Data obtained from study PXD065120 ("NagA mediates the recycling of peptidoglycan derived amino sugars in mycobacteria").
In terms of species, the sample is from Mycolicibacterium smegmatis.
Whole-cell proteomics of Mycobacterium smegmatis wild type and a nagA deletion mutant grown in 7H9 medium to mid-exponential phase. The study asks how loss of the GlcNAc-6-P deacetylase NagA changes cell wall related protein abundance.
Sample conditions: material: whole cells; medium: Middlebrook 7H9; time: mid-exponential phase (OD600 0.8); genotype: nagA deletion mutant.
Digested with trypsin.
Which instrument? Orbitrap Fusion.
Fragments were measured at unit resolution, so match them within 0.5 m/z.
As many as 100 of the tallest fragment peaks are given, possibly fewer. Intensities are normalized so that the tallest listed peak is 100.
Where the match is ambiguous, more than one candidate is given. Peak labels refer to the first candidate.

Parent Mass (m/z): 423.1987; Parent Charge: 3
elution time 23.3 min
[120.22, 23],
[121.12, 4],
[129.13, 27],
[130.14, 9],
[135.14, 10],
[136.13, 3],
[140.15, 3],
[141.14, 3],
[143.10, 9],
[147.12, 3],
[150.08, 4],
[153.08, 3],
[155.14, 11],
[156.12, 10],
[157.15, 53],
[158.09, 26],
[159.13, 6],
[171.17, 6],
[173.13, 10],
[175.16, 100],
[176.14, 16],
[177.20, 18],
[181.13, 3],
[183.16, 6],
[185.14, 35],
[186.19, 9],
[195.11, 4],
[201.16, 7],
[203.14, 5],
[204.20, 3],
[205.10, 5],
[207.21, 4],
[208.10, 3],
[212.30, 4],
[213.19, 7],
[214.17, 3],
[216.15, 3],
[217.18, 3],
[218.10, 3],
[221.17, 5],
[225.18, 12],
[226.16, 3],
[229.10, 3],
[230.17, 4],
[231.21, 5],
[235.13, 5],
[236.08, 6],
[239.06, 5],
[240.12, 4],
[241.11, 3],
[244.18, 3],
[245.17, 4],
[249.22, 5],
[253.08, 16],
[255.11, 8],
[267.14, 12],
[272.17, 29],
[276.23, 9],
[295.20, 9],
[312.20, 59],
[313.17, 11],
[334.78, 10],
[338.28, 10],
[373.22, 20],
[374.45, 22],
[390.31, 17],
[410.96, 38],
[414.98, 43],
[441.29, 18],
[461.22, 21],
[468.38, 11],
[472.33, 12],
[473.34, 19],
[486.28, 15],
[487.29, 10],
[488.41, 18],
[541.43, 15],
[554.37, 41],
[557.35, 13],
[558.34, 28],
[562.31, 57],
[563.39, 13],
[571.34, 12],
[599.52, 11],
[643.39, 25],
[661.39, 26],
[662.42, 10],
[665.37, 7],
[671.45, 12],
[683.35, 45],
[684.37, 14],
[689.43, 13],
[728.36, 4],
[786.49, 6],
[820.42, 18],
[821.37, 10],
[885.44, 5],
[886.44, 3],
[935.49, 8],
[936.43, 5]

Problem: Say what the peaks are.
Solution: y1 175.16; y2 312.20; y3 441.29; y3(2+) 221.17; y4 554.37; y5 683.35; y6 820.42; y6(2+) 410.96; y7 935.49; y7(2+) 468.38; b2 129.13; y1-H2O 157.15; y2-NH3 295.20; y5-H2O 665.37; imm. F 120.22; y5 isotope 684.37; y6 isotope 821.37; y7 isotope 936.43

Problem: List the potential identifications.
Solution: AGGFDHELEHR (confidence 0.99)

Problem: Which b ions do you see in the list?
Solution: b2.